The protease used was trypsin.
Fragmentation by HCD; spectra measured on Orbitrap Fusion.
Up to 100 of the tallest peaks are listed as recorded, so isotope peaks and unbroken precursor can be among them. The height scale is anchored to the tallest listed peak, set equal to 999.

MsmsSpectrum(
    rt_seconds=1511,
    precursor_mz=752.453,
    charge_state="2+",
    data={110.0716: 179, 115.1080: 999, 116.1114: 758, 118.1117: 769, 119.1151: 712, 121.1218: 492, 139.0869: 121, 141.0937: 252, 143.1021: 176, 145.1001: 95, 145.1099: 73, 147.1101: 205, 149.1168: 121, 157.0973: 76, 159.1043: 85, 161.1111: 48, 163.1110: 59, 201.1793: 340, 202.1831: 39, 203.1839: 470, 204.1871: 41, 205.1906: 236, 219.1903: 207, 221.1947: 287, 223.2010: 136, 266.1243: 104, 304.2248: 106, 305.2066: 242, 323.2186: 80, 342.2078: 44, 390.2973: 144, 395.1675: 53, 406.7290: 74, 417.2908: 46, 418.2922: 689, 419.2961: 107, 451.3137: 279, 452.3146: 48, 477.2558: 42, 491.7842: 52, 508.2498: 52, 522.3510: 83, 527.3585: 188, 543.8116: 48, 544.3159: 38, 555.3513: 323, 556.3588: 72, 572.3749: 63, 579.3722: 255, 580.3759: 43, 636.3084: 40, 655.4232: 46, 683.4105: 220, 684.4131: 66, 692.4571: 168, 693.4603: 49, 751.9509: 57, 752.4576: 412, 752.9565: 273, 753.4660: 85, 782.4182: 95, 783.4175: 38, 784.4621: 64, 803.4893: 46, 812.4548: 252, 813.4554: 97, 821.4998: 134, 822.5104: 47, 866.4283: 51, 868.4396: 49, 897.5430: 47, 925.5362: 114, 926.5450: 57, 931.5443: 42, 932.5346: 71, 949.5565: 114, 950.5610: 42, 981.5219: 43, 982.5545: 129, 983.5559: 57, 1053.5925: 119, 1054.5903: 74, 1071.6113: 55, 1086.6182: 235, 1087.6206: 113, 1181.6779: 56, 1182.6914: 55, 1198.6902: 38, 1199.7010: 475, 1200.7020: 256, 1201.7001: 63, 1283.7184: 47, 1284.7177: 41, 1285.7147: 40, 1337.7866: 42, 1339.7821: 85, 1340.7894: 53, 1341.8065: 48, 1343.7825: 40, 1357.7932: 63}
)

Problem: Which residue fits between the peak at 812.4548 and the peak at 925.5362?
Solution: Gap of 113.0814 observed, consistent with residue mass 113.0841 for leucine or isoleucine (L/I).

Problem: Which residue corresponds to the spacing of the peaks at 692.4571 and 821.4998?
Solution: The separation is 129.0427, consistent with glutamate (E) at residue mass 129.0426.

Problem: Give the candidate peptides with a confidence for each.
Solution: {"[iTRAQ8plex]-LHQELGAK[iTRAQ8plex]": "99%"}

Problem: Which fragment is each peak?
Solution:
m/z 110.0716: imm H
m/z 115.1080: reporter ion
m/z 116.1114: reporter ion
m/z 118.1117: reporter ion
m/z 119.1151: reporter ion
m/z 121.1218: reporter ion
m/z 266.1243: int(HQ)
m/z 390.2973: a1
m/z 395.1675: int(HQE)
m/z 406.7290: b4²⁺
m/z 418.2922: b1
m/z 419.2961: b1 13C
m/z 451.3137: y1
m/z 452.3146: y1 13C
m/z 491.7842: b6²⁺
m/z 508.2498: int(HQEL)
m/z 522.3510: y2
m/z 527.3585: a2
m/z 543.8116: y7²⁺
m/z 544.3159: y7²⁺ 13C
m/z 555.3513: b2
m/z 556.3588: b2 13C
m/z 579.3722: y3
m/z 580.3759: y3 13C
m/z 655.4232: a3
m/z 683.4105: b3
m/z 684.4131: b3 13C
m/z 692.4571: y4
m/z 693.4603: y4 13C
m/z 752.4576: p²⁺
m/z 752.9565: p²⁺ 13C
m/z 784.4621: a4
m/z 803.4893: y5-H2O
m/z 812.4548: b4
m/z 813.4554: b4 13C
m/z 821.4998: y5
m/z 822.5104: y5 13C
m/z 897.5430: a5
m/z 925.5362: b5
m/z 926.5450: b5 13C
m/z 931.5443: y6-H2O
m/z 932.5346: y6-NH3
m/z 949.5565: y6
m/z 950.5610: y6 13C
m/z 982.5545: b6
m/z 983.5559: b6 13C
m/z 1053.5925: b7
m/z 1054.5903: b7 13C
m/z 1086.6182: y7
m/z 1087.6206: y7 13C

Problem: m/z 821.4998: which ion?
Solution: Peak at m/z 821.4998, assigned y5: the last 5 residues (ELGAK), charge 1+.

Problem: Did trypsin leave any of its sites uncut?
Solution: Zero missed sites.

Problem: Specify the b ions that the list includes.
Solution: b1, b2, b3, b4, b5, b6 and b7.